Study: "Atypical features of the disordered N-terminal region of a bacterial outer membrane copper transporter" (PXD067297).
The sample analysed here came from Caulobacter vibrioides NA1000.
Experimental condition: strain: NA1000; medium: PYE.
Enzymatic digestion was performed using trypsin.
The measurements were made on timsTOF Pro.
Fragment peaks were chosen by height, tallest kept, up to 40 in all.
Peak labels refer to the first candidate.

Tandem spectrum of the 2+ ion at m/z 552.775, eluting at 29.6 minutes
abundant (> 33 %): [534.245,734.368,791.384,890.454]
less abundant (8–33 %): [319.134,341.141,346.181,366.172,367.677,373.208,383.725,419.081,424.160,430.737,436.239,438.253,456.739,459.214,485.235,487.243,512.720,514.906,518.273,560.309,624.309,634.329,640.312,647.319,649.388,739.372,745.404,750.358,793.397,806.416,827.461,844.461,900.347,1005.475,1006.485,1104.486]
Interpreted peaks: y3 (346.181) | y5 (534.245) | y6 (647.319) | y7 (734.368) | y8 (791.384) | y9 (890.454) | y10 (1005.475) | y10 M+1 (1006.485)
Best candidate: VDVGSLMGGNR - very high
Mods: none; Molecular formula: C44H77N15O16S; Intensity explained: 36%; Bonds covered: 7 of 10; Protein match: Quinone oxidoreductase (CCNA_01640, A0A0H3C737); Taxon: Caulobacter vibrioides; Neutral mass: 1103.535 Da; Residues whose order the peaks leave open: M7-G8, G9-R11